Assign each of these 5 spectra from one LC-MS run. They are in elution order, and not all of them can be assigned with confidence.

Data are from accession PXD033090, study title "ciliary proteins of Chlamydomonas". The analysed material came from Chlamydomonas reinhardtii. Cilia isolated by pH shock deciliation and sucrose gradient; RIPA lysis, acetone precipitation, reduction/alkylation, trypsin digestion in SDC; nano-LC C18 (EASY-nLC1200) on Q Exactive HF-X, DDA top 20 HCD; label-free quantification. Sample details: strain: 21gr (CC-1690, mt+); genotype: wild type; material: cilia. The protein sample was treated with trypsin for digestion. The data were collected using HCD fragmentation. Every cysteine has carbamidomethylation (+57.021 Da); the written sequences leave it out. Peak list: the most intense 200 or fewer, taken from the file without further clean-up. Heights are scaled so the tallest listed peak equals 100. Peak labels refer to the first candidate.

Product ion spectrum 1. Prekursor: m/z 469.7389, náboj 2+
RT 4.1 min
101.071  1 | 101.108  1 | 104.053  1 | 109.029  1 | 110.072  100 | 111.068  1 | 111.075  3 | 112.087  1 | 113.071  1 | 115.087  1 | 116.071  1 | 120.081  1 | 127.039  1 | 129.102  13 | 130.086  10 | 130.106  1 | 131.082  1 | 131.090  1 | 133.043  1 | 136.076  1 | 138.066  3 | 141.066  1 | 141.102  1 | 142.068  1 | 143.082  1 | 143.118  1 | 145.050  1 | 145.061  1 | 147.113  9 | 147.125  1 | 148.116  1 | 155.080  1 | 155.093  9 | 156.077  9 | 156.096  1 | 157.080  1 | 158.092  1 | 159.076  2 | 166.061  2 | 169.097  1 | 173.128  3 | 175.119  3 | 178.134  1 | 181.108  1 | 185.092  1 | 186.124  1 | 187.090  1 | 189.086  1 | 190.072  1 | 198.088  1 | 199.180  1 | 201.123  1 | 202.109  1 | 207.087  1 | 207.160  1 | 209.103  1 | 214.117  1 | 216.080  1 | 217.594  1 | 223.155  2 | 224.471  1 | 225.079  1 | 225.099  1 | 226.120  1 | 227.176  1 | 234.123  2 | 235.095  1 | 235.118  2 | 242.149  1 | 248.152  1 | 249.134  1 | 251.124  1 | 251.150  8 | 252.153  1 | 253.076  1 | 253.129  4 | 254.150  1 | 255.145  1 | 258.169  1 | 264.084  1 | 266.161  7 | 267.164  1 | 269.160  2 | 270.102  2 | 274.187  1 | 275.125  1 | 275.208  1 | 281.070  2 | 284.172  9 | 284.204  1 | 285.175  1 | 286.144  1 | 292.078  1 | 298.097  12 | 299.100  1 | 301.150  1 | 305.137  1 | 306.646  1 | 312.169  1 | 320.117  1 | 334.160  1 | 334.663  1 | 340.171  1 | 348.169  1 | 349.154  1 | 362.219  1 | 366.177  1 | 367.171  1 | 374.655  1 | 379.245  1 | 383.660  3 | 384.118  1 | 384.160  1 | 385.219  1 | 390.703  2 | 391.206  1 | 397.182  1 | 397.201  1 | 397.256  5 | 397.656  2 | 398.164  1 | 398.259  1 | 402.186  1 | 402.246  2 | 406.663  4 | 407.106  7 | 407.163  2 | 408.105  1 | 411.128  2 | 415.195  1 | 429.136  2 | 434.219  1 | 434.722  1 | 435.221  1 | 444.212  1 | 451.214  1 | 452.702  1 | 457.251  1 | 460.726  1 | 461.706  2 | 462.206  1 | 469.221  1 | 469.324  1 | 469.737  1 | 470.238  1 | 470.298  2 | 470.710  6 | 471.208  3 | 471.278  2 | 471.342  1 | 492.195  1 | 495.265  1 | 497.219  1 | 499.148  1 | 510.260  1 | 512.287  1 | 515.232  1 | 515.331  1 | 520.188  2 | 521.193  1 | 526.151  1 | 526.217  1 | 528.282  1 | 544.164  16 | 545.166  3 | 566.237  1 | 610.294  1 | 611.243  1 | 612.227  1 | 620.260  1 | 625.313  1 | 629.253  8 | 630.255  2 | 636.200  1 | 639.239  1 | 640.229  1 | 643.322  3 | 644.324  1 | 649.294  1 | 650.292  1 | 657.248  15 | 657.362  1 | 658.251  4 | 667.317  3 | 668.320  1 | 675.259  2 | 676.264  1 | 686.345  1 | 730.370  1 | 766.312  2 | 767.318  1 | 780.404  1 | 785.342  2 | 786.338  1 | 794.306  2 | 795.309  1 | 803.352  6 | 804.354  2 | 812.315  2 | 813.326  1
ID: no peptide assigned
Seems to contain ions of: HCMDLHK/2 at m/z 470.71, with 147.113: y1; 284.172: y2; 298.097: b2; 397.256: y3; 429.136: b3; 544.164: b4; 643.322: y5; 657.248: b5; 794.306: b6; 803.352: y6

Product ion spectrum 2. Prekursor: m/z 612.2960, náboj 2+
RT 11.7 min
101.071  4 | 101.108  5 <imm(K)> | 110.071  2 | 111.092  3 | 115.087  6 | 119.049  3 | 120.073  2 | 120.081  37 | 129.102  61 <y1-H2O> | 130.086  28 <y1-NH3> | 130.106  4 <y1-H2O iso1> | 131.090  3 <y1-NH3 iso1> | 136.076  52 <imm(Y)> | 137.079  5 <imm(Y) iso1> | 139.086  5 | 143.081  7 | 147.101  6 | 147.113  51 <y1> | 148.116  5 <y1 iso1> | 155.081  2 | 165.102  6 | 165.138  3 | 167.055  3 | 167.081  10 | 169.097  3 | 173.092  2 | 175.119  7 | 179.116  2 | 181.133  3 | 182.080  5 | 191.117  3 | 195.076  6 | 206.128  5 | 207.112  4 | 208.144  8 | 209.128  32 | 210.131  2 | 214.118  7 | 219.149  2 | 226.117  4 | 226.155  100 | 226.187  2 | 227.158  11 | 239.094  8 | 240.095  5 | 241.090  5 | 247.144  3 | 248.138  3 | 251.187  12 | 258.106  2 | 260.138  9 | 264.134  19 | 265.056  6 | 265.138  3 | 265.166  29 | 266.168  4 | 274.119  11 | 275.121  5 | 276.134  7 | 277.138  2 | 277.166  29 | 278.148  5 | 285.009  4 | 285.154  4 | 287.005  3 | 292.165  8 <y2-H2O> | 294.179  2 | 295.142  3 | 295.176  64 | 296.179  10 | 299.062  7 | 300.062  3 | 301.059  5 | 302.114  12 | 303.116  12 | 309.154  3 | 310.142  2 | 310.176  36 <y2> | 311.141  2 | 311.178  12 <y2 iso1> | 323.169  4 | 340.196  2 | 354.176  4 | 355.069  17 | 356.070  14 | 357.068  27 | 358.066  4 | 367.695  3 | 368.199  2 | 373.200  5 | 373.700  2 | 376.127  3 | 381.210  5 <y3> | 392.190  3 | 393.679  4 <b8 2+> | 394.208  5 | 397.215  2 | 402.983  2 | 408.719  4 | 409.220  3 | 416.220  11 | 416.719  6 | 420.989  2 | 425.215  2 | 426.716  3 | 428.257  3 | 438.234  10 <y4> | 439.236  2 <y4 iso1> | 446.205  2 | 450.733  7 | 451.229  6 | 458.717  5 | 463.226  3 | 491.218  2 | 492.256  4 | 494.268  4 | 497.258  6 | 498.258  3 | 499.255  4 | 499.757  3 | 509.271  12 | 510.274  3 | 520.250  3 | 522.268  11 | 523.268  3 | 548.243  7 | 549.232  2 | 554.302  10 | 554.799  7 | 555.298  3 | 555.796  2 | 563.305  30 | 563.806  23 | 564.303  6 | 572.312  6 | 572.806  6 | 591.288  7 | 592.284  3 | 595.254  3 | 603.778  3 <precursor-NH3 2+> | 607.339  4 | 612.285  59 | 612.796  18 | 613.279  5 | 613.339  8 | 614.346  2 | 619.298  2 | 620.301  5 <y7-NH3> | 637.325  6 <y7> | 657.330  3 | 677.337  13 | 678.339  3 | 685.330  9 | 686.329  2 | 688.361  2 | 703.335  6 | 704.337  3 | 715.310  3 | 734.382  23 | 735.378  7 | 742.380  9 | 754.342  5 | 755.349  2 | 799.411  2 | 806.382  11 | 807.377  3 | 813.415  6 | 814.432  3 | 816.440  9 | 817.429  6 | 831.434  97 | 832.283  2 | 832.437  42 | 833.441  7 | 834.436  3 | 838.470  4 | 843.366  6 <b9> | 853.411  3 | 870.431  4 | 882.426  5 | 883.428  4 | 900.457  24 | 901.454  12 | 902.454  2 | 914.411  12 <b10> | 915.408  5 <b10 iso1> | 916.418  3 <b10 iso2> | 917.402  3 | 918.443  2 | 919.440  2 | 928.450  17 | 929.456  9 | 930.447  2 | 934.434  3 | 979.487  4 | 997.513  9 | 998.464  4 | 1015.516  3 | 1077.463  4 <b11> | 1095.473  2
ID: RPADM(ox)AAGGAYK (prob. 0.55)

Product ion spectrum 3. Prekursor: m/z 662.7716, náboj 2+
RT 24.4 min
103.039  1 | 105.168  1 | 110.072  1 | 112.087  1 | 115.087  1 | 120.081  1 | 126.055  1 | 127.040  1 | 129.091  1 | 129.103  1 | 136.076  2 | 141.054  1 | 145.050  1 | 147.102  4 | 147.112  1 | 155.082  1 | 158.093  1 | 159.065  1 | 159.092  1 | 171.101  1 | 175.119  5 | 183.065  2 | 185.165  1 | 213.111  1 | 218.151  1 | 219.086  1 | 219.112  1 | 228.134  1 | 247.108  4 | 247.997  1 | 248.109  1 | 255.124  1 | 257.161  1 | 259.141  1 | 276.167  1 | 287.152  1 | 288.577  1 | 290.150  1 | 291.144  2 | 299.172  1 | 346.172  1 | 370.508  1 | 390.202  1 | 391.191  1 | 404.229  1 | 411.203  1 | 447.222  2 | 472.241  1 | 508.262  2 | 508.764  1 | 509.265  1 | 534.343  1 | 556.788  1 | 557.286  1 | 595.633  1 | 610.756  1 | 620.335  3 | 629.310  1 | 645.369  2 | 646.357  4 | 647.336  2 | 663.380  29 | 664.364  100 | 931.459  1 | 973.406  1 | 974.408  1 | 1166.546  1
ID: unknown

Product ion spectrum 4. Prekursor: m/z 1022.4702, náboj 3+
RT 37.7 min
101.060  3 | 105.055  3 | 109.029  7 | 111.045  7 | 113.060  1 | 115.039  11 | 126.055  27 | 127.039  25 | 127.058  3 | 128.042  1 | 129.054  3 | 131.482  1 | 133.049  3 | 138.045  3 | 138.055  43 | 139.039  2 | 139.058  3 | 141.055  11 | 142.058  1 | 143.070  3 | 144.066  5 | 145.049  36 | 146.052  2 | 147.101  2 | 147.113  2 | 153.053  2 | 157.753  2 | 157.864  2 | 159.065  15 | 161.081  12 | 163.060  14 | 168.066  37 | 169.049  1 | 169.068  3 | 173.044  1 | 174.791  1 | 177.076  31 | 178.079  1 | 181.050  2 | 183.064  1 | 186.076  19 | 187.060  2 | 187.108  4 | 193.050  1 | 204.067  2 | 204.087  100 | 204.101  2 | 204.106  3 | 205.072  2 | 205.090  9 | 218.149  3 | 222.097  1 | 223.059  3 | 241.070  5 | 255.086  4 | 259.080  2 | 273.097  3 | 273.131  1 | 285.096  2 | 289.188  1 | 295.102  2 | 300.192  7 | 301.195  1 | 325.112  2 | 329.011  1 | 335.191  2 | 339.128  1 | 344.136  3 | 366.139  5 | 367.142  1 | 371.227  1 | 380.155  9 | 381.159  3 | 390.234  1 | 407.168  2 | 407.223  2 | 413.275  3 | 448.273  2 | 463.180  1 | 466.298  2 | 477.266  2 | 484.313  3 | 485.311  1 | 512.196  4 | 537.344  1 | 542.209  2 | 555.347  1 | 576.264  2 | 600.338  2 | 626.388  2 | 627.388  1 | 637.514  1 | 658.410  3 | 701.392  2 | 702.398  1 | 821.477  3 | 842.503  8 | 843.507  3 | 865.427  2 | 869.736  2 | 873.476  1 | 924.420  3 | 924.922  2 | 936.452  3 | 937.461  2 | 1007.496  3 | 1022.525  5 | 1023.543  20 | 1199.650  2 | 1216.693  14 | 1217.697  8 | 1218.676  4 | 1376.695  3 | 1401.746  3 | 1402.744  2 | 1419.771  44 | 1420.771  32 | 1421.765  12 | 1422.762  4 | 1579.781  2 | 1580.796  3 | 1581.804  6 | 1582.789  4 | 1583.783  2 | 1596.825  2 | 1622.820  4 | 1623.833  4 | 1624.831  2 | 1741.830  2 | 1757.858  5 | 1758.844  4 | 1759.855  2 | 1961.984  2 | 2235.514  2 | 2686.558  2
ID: no confident match

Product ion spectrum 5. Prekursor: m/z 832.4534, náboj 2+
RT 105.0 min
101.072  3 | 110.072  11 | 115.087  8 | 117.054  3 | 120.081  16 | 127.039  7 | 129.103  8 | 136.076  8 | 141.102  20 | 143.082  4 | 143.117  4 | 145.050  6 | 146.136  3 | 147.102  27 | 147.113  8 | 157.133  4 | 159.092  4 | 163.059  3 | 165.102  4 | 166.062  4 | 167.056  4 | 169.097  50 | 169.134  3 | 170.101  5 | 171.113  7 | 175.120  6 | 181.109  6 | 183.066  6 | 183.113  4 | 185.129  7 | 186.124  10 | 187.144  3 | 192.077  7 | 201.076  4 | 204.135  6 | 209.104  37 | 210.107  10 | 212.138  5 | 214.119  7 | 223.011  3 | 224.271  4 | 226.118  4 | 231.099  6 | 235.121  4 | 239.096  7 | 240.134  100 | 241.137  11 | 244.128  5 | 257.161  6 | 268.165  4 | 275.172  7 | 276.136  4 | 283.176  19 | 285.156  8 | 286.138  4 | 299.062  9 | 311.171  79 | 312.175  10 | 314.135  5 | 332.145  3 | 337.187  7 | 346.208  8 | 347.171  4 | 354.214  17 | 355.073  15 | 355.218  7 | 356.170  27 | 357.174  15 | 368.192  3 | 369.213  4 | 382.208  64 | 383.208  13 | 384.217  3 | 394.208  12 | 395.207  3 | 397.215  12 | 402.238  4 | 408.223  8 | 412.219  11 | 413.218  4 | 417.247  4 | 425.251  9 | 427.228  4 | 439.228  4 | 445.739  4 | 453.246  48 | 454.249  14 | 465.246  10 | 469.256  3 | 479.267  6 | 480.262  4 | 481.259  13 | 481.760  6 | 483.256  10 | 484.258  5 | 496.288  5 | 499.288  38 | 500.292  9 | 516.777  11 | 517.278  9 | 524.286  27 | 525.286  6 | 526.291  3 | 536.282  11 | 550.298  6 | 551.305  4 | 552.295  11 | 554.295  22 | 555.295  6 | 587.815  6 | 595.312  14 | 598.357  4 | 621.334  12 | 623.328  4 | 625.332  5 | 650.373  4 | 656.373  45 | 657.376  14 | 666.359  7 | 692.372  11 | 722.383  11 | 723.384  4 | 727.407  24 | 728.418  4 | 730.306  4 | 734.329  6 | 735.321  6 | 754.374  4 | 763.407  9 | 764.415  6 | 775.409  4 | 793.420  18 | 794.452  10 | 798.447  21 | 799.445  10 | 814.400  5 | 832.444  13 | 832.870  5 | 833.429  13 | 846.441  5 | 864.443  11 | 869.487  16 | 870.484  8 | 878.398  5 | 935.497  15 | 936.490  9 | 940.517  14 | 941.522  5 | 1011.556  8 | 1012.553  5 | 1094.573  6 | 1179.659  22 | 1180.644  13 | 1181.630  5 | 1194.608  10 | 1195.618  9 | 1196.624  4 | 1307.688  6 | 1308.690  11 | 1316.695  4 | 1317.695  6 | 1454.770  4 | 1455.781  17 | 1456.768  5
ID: no reliable match